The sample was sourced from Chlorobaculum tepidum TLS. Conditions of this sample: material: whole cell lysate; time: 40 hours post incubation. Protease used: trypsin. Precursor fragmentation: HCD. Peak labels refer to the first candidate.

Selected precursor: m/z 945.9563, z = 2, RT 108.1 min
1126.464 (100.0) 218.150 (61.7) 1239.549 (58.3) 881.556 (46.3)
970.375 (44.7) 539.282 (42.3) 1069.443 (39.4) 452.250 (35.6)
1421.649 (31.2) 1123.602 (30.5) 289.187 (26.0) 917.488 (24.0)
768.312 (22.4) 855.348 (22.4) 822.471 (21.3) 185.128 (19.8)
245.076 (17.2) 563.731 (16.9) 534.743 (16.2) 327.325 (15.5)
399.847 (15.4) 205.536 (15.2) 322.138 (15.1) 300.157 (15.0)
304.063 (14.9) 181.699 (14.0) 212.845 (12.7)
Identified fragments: 218.150 (y2); 289.187 (y3); 452.250 (y4); 539.282 (y5); 822.471 (y8); 1123.602 (y11); 185.128 (b2); 300.157 (b3); 768.312 (b7); 855.348 (b8); 970.375 (b9); 1069.443 (b10); 1126.464 (b11); 563.731 (b11²⁺); 1239.549 (b12); 1421.649 (b14-H2O); 245.076 (int(DE)); 322.138 (int(SYA))
Sequences that fit: {"ALDESDHSDVGILSYAAK": "99%"}
Calculated mass: 1889.9007 Da; Error: -1.4 ppm; Intensity explained: 78%; From protein: Delta-aminolevulinic acid dehydratase (hemB, Q8KCJ0); Residues: 183-200; Species: Chlorobaculum tepidum; Order taken from the database: A1-L2, E4-H7, A17-K18